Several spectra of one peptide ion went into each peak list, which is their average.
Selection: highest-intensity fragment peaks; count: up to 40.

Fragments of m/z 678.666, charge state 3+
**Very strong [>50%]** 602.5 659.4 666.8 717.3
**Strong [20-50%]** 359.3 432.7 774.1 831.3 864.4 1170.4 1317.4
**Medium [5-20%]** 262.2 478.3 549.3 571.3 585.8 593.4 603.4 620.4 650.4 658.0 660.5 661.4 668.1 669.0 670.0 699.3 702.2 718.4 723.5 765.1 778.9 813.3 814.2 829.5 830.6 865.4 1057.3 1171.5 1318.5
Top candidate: EMNLTLEPEIFPAATDSR (almost certain, 99%)
Modified residues: none | Formula: C88H140N22O31S | Share of listed intensity explained: 86% | Bonds covered: 13 of 17 | Species: Rattus norvegicus | Order not fixed by the main ion series: E1-N3, P8-E9, S17-R18
Assignments:
262.2  y2
478.3  y4
549.3  y5
620.4  y6
717.3  y7
359.3  y7 2+
864.4  y8
432.7  y8 2+
602.5  y11 2+
666.8  y12 2+
723.5  y13 2+
774.1  y14 2+
830.6  y15 2+
702.2  b6
831.3  b7
1057.3  b9
1170.4  b10
585.8  b10 2+
1317.4  b11
659.4  b11 2+
778.9  b14 2+
829.5  b15 2+
593.4  y11-H2O 2+
658.0  y12-H2O 2+
571.3  b5-H2O
813.3  b7-H2O
650.4  b11-H2O 2+
718.4  y7 iso1
865.4  y8 iso1
1171.5  b10 iso1
1318.5  b11 iso1

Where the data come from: Organism(s): Rattus norvegicus. Fragment ions were generated by CID. Fragment m/z values are accurate only to about 0.5.